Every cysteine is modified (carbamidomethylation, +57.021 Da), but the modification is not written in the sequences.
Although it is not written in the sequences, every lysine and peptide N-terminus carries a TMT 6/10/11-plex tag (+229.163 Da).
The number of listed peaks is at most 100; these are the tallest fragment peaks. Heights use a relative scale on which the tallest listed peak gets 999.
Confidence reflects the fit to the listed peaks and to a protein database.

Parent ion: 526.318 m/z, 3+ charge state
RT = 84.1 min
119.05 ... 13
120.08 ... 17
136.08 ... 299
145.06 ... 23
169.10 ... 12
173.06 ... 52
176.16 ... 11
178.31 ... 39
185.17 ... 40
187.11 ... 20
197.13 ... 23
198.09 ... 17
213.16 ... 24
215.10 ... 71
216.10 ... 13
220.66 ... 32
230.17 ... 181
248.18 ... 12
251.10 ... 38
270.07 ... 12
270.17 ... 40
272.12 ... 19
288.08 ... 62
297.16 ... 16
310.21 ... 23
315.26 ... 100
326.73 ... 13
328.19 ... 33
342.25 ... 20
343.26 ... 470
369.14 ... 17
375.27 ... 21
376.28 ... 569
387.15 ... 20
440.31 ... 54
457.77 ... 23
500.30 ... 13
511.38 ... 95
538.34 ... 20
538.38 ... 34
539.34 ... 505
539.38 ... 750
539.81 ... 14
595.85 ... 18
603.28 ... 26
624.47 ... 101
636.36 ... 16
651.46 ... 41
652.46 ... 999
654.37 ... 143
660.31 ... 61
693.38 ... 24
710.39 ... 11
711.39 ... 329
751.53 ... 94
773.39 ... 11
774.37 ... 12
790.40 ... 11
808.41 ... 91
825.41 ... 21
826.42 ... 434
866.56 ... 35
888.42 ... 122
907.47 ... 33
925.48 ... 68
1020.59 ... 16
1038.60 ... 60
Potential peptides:
1. IPVLVDGDYK | 99%
Modified residues: only the fixed ones; Calculated monoisotopic mass: 1575.9278 Da; Intensity explained: 89%; Cleavages seen: 9 of 9; Order not shown by the fragments: none
Peak identities: 376.28 -> y1, 539.34 -> y2, 270.17 -> y2^2, 654.37 -> y3, 711.39 -> y4, 826.42 -> y5, 925.48 -> y6, 343.26 -> b1, 440.31 -> b2, 539.38 -> b3, 652.46 -> b4, 751.53 -> b5, 866.56 -> b6, 1038.60 -> b8, 636.36 -> y3-18, 693.38 -> y4-18, 808.41 -> y5-18, 907.47 -> y6-18, 1020.59 -> b8-18, 315.26 -> a1, 511.38 -> a3, 624.47 -> a4, 145.06 -> DG-28 internal, 173.06 -> DG internal, 185.17 -> VL-28 internal, 187.11 -> VD-28 internal, 197.13 -> PV internal, 213.16 -> VL internal, 215.10 -> VD internal, 272.12 -> VDG internal, 288.08 -> DGD internal, 310.21 -> PVL internal, 328.19 -> LVD internal, 387.15 -> VDGD internal, 136.08 -> imm. Y, 230.17 -> tag ion

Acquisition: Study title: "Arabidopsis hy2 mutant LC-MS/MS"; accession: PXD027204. Origin (species): Arabidopsis thaliana. The sample: strain: Col-4; material: seedlings; genotype: wild type; medium: half-strength Murashige and Skoog, 1% sucrose, agar; fraction: 5. Cleavage enzyme: trypsin. The instrument in this experiment was Orbitrap Fusion Lumos; ions were fragmented by HCD.